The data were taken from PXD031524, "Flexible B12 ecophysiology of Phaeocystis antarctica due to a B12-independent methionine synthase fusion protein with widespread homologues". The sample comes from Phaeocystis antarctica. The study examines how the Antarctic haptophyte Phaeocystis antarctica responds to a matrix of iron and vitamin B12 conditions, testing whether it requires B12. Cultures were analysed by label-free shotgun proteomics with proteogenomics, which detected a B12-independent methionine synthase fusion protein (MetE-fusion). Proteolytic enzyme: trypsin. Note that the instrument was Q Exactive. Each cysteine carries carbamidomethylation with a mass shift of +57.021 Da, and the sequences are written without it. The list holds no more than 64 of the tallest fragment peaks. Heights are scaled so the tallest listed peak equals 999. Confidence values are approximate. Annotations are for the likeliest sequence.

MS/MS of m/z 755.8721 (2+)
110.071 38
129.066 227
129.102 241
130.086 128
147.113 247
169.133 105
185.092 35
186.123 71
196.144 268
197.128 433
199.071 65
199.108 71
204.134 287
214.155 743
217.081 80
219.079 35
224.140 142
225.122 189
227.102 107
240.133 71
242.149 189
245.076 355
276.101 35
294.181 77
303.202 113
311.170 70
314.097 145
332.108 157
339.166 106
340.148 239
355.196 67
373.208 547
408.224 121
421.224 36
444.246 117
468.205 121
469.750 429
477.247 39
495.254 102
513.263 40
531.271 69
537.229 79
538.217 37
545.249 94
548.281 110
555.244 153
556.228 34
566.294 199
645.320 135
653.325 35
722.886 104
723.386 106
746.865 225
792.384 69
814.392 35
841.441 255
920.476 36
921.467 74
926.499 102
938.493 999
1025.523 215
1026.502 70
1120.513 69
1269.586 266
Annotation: 147.113 = y1+ +K, 373.208 = y3+ +PE, 444.246 = y4+ +A, 531.271 = y5+ +S, 645.320 = y6+ +N, 841.441 = y8+ +PV, 421.224 = y8++, 938.493 = y9+ +P, 469.750 = y9++, 1025.523 = y10+ +S, 513.263 = y10++, 1269.586 = y12+ +DE, 242.149 = b2+ +QI, 129.102 = y1-H2O+, 130.086 = y1-NH3+, 355.196 = y3-H2O+, 920.476 = y9-H2O+, 921.467 = y9-NH3+, 224.140 = b2-H2O+, 225.122 = b2-NH3+, 339.166 = b3-H2O+, 340.148 = b3-NH3+, 468.205 = b4-H2O+, 555.244 = b5-H2O+, 556.228 = b5-NH3+, 214.155 = a2+, 746.865 = precursor-H2O++, 169.133 = int PV-CO, 185.092 = int SP, 197.128 = int PV, 199.071 = int ES-H2O, 199.108 = int PE-CO, 217.081 = int ES, 227.102 = int PE, 245.076 = int DE, 294.181 = int PPV, 311.170 = int PVN, 314.097 = int DES-H2O, 332.108 = int DES, 408.224 = int PPVN, 495.254 = int PPVNS, 566.294 = int PPVNSA
Best match: QIDESPPVNSAPEK (0.99)
Chemical formula: C64H103N17O25; Calculated mass: 1509.7311 Da; Error: -1.0 ppm; Bonds covered: 9 of 13; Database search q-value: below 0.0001; From protein: Uncharacterized protein (PANT1444_LOCUS252, A0A7S0DV97); Position in protein: 21-34; Organism: Phaeocystis antarctica; Order not fixed by the main ion series: Q1-I2, D3-E4, P7-V8, P12-E13